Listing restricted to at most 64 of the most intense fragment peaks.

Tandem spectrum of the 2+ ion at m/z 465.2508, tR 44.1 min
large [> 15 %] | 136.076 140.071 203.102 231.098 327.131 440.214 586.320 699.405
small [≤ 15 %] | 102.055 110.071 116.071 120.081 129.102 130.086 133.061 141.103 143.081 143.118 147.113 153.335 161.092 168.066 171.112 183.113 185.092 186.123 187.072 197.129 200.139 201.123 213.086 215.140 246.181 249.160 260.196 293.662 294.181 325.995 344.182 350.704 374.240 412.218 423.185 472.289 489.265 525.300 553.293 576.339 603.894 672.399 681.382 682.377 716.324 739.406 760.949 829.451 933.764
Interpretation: TELPDNLK 99%
Modifications: none; Chemical formula: C40H68N10O15; Calculated mass: 928.4866 Da; Precursor error: +0.5 ppm; Share of listed intensity explained: 68%; Backbone bonds with an ion: 6 of 7; Precursor neutral mass: 928.487 Da; Order not shown by the fragments: T1-E2
Peaks accounted for:
immonium E: 102.055
y1-H2O: 129.102
y1-NH3: 130.086
y1: 147.113
a2: 203.102
b2-H2O: 213.086
b2: 231.098
y2: 260.196
y5^2+: 293.662
int PDN: 327.131
b3: 344.182
y3: 374.240
int LPDN: 440.214
y4: 489.265
y5: 586.320
y6-NH3: 682.377
y6: 699.405

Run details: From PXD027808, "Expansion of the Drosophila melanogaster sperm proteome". Sample organism: Drosophila melanogaster. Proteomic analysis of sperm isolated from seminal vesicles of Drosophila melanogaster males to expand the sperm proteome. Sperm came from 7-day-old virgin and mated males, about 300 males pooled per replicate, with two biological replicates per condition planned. The sample: strain: w1118; material: sperm from seminal vesicles; time: 7 days old; medium: cornmeal medium. Cleavage enzyme: trypsin. Which instrument? Q Exactive.